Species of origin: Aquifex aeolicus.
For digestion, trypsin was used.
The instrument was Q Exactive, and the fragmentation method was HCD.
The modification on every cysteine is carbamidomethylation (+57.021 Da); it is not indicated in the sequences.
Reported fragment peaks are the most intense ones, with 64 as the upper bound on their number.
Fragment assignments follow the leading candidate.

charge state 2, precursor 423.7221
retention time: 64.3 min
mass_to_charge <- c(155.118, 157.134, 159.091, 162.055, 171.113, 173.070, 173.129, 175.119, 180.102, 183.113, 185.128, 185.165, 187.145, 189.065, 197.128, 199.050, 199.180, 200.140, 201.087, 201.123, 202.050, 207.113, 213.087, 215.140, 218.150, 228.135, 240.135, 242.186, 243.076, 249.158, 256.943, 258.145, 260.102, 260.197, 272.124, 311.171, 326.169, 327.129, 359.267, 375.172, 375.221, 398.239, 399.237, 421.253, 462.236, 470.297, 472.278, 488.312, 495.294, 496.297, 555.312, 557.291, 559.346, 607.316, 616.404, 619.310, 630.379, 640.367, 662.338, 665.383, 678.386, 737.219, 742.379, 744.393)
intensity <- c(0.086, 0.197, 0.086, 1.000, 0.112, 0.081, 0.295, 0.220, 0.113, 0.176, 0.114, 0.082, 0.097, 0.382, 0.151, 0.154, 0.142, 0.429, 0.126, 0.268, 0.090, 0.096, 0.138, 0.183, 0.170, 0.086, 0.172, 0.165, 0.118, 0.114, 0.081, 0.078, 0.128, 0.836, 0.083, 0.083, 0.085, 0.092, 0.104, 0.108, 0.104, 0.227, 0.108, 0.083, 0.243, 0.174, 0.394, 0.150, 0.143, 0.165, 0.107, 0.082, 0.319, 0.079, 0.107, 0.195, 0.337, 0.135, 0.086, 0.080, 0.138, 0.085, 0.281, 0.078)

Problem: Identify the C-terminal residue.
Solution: Residue: lysine (K).

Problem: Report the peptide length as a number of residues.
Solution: Residues: 7.

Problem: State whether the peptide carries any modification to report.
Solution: Affirmative: oxidation on M3.

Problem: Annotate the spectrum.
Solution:
| m/z | ion |
|---|---|
| 260.197 | y2 |
| 375.221 | y3 |
| 472.278 | y4 |
| 619.310 | y5 |
| 228.135 | b2 |
| 375.172 | b3 |
| 242.186 | y2-H2O |
| 555.312 | y5-CH4SO |
| 311.171 | b3-CH4SO |
| 200.140 | a2 |

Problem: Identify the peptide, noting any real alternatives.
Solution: NLM(ox)PDLK (highly likely)

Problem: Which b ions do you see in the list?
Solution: b2 and b3.

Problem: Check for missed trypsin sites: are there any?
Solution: Count: 0.

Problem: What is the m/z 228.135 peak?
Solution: Ion b2 is the peak at m/z 228.135: the first 2 residues (NL), charge 1+.